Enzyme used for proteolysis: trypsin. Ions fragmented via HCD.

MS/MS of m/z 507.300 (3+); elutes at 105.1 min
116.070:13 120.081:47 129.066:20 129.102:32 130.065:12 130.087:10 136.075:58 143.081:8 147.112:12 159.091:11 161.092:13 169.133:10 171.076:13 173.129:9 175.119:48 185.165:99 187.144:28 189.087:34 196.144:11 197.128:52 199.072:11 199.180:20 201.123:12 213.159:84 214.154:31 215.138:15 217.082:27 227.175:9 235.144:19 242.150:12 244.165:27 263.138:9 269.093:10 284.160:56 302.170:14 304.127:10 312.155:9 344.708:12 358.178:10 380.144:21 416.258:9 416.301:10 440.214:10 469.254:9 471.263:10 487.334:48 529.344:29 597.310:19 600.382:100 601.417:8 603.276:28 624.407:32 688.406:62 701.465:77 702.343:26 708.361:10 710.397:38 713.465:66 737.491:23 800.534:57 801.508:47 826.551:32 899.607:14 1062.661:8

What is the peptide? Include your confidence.
QISEYVVTLALKR
ID confidence: confident
Other possibilities: none

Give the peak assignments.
[(136.075, "imm Y"), (175.119, "y1"), (214.154, "a2"), (242.150, "b2"), (312.155, "b3-NH3"), (380.144, "internal SEY"), (416.301, "y3"), (440.214, "b4-H2O"), (487.334, "y4"), (603.276, "b5-H2O"), (701.465, "y6"), (702.343, "b6-H2O"), (800.534, "y7"), (899.607, "y8"), (1062.661, "y9")]